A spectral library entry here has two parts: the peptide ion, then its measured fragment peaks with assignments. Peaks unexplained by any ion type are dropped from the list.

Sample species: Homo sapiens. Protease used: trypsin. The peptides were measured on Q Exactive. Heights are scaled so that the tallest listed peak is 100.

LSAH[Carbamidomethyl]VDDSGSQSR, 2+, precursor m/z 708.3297
101.071 16 imm. Q
175.118 35 y1
183.113 15 b2-H2O
266.125 27 int AH[Carbamidomethyl]
294.154 19 int H[Carbamidomethyl]V
438.245 40 a4
466.242 58 b4
537.315 16 a5
565.310 21 b5
572.751 100 y10^2
608.269 24 y11^2
621.293 77 y6
651.786 39 y12^2
699.326 30 precursor-H2O^2
736.317 31 y7
795.359 14 b7
851.349 88 y8
950.416 96 y9
1144.490 15 y10
Posterior probability: 0.90